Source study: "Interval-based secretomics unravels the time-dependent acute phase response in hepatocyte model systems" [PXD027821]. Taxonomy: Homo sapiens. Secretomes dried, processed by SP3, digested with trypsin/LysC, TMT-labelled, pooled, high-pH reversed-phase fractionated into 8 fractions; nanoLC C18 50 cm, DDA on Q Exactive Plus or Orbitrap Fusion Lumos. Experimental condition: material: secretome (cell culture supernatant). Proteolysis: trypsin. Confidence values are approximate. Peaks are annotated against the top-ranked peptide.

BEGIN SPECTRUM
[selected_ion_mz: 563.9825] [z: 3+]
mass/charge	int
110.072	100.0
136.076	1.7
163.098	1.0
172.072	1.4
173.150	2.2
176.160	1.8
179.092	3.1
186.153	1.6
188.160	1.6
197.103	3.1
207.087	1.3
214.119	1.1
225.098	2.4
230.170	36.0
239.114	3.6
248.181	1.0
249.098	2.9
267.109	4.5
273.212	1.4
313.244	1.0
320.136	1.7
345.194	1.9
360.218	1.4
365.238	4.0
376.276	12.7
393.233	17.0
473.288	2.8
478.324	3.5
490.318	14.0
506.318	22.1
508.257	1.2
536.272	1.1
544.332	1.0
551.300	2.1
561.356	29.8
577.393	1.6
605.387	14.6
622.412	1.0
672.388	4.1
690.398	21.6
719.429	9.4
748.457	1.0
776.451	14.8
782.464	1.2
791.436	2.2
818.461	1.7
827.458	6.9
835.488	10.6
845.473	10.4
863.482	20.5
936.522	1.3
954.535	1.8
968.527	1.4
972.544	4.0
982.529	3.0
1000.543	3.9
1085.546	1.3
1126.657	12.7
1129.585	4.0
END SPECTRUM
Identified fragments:
* 376.276 = y1+ +K(tmt)
* 490.318 = y2+ +N
* 561.356 = y3+ +A
* 690.398 = y4+ +E
* 827.458 = y5+ +H
* 1085.546 = y8+ +NGS
* 393.233 = b1+ +(tmt)-Y
* 506.318 = b2+ +I
* 605.387 = b3+ +V
* 719.429 = b4+ +N
* 776.451 = b5+ +G
* 863.482 = b6+ +S
* 1000.543 = b7+ +H
* 1129.585 = b8+ +E
* 473.288 = y2-NH3+
* 544.332 = y3-NH3+
* 672.388 = y4-H2O+
* 845.473 = b6-H2O+
* 982.529 = b7-H2O+
* 365.238 = a1+
* 478.324 = a2+
* 577.393 = a3+
* 748.457 = a5+
* 835.488 = a6+
* 972.544 = a7+
* 172.072 = int(NG)
* 197.103 = int(SH-CO)
* 207.087 = int(SH-H2O)
* 214.119 = int(VN)
* 225.098 = int(SH)
* 239.114 = int(HE-CO)
* 249.098 = int(HE-H2O)
* 267.109 = int(HE)
* 110.072 = imm(H)
* 136.076 = imm(Y)
* 230.170 = whole tag
Candidate sequences:
* (tmt)-YIVNGSHEANK(tmt), probability 99%
PTMs: a TMT 6/10/11-plex tag on the N-terminus and a TMT 6/10/11-plex tag on K11
Molecular formula: C69[13C]8H122N18[15N]2O22
Calculated mass: 1688.9252 Da
Error: +0.3 ppm
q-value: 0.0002
Taxon: Homo sapiens
Neutral mass: 1688.926 Da